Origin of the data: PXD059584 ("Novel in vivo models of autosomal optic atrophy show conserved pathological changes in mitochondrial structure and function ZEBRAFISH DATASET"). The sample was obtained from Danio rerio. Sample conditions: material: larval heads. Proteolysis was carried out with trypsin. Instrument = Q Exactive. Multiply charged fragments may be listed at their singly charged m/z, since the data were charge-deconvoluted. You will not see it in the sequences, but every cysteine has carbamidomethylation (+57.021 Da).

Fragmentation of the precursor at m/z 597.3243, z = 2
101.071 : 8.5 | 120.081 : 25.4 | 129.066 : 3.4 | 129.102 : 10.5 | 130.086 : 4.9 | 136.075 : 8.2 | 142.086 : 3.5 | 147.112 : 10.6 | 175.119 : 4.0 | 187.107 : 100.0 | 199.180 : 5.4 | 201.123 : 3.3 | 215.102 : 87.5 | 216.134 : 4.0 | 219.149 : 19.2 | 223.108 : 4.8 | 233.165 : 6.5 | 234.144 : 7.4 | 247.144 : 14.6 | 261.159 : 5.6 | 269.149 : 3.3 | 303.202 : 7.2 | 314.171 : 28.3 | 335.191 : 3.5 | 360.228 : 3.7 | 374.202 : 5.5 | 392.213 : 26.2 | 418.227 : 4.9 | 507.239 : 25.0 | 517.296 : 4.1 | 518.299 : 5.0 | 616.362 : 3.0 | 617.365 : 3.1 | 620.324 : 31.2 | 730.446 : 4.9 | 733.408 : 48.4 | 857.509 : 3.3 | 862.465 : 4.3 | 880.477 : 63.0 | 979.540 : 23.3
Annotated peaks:
147.112  y1 +K
234.144  y2 +S
335.191  y3 +T
392.213  y4 +G
507.239  y5 +D
620.324  y6 +I
733.408  y7 +L
880.477  y8 +F
979.540  y9 +V
215.102  b2 +DV
314.171  b3 +V
129.102  y1-H2O
130.086  y1-NH3
216.134  y2-H2O
374.202  y4-H2O
862.465  y8-H2O
187.107  a2
219.149  internal VF-CO
233.165  internal FL-CO
247.144  internal VF
261.159  internal FL
360.228  internal VFL
120.081  imm. F
Interpretation: DVVFLIDGTSK
Estimated confidence: confident
Other contenders: none close
Modifications: none
Formula: C54H88N12O18
Calculated monoisotopic mass: 1192.6340 Da
Bonds covered: 9 of 10
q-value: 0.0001
Protein match: Uncharacterized protein col6a3 isoform X1 (col6a3, A0AC58GGD6)
Organism: Danio rerio